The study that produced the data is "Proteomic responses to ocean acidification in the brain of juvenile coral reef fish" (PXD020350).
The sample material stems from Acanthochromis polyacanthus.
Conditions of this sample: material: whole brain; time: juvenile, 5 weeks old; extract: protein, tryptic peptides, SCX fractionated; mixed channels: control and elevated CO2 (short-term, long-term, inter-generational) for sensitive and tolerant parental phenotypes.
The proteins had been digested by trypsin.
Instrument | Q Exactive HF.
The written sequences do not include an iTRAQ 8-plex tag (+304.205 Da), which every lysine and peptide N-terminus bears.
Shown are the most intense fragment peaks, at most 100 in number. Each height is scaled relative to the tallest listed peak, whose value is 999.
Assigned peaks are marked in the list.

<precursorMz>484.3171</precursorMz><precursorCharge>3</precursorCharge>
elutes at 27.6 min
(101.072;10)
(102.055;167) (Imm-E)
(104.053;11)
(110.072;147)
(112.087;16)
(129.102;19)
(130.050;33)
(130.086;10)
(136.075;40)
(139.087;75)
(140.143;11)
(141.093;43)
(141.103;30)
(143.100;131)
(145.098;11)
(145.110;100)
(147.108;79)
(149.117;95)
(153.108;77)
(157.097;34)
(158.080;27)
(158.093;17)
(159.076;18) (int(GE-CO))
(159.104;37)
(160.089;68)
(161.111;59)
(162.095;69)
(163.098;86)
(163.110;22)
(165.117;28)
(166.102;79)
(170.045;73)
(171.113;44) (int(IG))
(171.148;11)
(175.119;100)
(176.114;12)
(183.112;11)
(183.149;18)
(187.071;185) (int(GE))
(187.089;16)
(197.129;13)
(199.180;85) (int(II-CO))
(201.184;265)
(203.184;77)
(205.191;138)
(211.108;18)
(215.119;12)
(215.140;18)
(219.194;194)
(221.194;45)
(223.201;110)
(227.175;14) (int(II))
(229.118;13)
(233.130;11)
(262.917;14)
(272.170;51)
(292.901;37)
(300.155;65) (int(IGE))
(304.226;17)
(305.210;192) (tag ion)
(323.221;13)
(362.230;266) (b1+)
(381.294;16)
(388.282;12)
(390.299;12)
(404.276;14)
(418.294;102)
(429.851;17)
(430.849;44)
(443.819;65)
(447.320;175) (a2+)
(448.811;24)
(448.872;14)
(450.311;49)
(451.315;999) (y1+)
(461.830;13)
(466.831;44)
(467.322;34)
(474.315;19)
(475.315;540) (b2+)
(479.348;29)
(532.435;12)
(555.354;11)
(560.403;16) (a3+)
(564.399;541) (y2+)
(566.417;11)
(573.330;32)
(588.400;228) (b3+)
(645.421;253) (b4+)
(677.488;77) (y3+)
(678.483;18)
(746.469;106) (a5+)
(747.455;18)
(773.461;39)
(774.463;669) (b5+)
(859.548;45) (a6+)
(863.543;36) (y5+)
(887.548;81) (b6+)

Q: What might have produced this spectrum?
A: GIIGEIIK - high

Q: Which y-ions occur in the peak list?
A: y1, y2, y3 and y5.

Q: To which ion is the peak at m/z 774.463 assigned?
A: m/z: 774.463 | Ion: b5+ | Description: the first 5 residues (GIIGE), charge 1+